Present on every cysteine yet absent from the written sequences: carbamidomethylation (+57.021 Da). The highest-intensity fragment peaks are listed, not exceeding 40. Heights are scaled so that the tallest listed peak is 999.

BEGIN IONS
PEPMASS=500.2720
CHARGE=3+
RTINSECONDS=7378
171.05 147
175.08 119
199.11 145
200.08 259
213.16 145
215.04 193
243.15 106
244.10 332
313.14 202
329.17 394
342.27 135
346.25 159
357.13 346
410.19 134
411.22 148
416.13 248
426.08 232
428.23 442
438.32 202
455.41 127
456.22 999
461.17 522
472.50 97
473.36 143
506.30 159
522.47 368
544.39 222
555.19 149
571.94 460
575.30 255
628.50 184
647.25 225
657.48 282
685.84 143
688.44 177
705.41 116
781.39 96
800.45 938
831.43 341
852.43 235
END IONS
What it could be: {"AGDLVVLPAGMYHR": 0.99}
Modified residues: none; Precursor mass error: +12.0 ppm; Share of listed intensity explained: 38%; Organism: Leishmania donovani; Order not fixed by the main ion series: A1-G2, P8-H13
Peak labels: [(456.22, "b5+"), (571.94, "y10++"), (522.47, "y9++"), (357.13, "b4+"), (831.43, "y7+"), (244.10, "b3+"), (416.13, "y7++"), (438.32, "b5-H2O+ or b10-H2O++"), (628.50, "y11++"), (555.19, "b6+"), (685.84, "y12++"), (175.08, "y1+")]

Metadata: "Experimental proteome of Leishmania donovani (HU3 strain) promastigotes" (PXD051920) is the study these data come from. Species sampled: Leishmania donovani. Sample conditions: strain: HU3; material: promastigote cells; time: mid-logarithmic growth phase; medium: RPMI with 10% fetal bovine serum and hemin. Proteolysis was carried out with trypsin. These spectra were measured on LTQ Orbitrap Velos. MS2 resolution: low (0.5 m/z tolerance).